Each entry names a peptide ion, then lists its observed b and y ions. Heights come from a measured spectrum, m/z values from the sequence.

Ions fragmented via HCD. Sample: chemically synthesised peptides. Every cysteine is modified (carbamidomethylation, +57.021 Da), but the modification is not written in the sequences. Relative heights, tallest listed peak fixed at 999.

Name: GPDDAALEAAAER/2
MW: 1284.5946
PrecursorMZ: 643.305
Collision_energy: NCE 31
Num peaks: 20
155.0815 230 b2
175.1190 170 y1
270.1085 549 b3
304.1616 70 y2
375.1987 190 y3
385.1354 599 b4
446.2358 290 y4
456.1725 340 b5
517.2729 619 y5
527.2096 200 b6
614.7938 110 y12++
640.2937 80 b7
646.3155 939 y6
759.3995 969 y7
769.3363 30 b8
830.4366 999 y8
840.3734 20 b9
901.4738 360 y9
1016.5007 210 y10
1131.5277 250 y11

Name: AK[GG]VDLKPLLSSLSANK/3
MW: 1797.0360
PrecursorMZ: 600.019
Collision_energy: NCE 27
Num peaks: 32
147.1128 50 y1
261.1557 50 y2
314.1823 280 b2
332.1928 20 y3
353.6901 20 y7++
410.2322 30 y8++
413.2507 130 b3
419.2249 90 y4
433.7584 60 b7++
490.3004 100 b8++
515.3006 500 y10++
528.2776 150 b4
532.3090 70 y5
546.8424 160 b9++
579.3481 120 y11++
590.3585 60 b10++
619.3409 140 y6
633.8745 20 b11++
635.8901 230 y12++
641.3617 250 b5
690.4165 30 b12++
693.4036 280 y13++
706.3730 430 y7
733.9325 50 b13++
742.9377 999 y14++
769.4567 140 b6
819.4570 290 y8
864.0067 30 y15++
932.5411 80 y9
979.5935 20 b8
1029.5939 549 y10
1092.6776 30 b9

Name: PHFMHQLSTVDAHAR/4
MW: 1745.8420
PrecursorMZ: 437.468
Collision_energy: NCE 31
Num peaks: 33
175.1190 190 y1
192.1111 549 y3++
227.6297 649 y4++
235.1190 649 b2
246.1561 460 y2
257.1366 50 y7+++
285.1432 230 y5++
325.6470 70 b5++
334.6774 150 y6++
382.1874 120 b3
383.2150 430 y3
385.2012 130 y7++
389.6763 420 b6++
412.2144 90 y11+++
428.7172 240 y8++
446.2184 170 b7++
454.2521 529 y4
455.8946 20 y12+++
485.2592 90 y9++
489.7343 70 b8++
504.9174 50 y13+++
513.2278 100 b4
550.6037 50 y14+++
569.2791 999 y5
617.8180 60 y11++
647.3058 90 b11++
650.2867 170 b5
668.3475 350 y6
769.3951 240 y7
778.3453 60 b6
856.4272 440 y8
891.4294 40 b7
969.5112 100 y9

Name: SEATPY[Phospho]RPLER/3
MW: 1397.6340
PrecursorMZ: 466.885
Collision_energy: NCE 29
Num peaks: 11
175.1190 120 y1
217.0819 440 b2
288.1190 90 b3
304.1616 60 y2
389.1667 10 b4
505.7446 999 y7++
514.2984 70 y4
556.2684 460 y8++
591.7870 919 y9++
656.3083 60 y10++
1010.4819 50 y7